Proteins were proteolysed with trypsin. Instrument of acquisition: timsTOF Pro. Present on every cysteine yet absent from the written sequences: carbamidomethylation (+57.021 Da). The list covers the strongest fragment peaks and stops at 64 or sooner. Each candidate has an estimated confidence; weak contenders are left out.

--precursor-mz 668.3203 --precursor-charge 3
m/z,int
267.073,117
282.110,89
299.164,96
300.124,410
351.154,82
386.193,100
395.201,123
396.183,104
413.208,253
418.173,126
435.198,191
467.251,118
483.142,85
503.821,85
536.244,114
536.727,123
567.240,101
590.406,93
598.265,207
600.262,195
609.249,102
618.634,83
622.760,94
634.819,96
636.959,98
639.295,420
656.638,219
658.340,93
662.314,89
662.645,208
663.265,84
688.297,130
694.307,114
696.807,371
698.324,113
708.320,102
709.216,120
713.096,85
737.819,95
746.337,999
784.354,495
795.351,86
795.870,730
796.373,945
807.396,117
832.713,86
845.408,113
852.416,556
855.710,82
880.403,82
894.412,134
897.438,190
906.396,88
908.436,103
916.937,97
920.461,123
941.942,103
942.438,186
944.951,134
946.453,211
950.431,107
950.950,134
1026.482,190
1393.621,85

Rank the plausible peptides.
NGQLVVDNHEISVYQCK
Confidence in the match: 99%

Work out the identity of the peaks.
m/z 300.12: b3
m/z 395.20: b4-H2O
m/z 396.18: b4-NH3
m/z 413.21: b4
m/z 418.17: y3-NH3
m/z 435.20: y3
m/z 598.27: y4
m/z 639.30: y10++
m/z 662.31: parent-H2O+++
m/z 662.65: parent-NH3+++
m/z 688.30: y11-NH3++
m/z 696.81: y11++
m/z 737.82: y12-NH3++
m/z 746.34: y12++
m/z 784.35: y6
m/z 795.87: y13++
m/z 796.37: y13++ isotope
m/z 852.42: y14++
m/z 880.40: y7-NH3
m/z 897.44: y7
m/z 944.95: y16++
m/z 1026.48: y8

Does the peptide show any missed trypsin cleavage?
No missed sites.

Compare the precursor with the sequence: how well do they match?
-9.4 ppm, based on a calculated m/z of 668.3266.